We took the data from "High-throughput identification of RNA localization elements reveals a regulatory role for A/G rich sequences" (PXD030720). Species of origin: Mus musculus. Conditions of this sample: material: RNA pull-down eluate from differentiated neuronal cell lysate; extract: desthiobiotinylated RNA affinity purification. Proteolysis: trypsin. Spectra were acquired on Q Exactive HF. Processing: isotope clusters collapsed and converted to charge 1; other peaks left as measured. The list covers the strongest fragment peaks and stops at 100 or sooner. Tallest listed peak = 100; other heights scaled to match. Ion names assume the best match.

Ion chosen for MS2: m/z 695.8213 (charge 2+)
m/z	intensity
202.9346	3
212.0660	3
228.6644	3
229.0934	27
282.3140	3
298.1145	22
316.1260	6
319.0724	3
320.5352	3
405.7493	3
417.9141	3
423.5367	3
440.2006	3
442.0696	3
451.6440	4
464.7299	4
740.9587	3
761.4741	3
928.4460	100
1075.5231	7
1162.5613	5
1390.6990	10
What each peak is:
928.4460	y8
464.7299	y8^2
1075.5231	y9
1162.5613	y10
229.0934	b2
316.1260	b3
212.0660	b2-NH3
298.1145	b3-H2O
Call: NNSFPDENNIAR (prob. 0.90)
PTMs: none | Precursor mass error: +0.5 ppm | Intensity explained: 77% | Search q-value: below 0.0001 | Protein match: Ecotropic viral integration site 5 protein (Evi5, P97366) | Location: 495-506 | Neutral mass: 1389.628 Da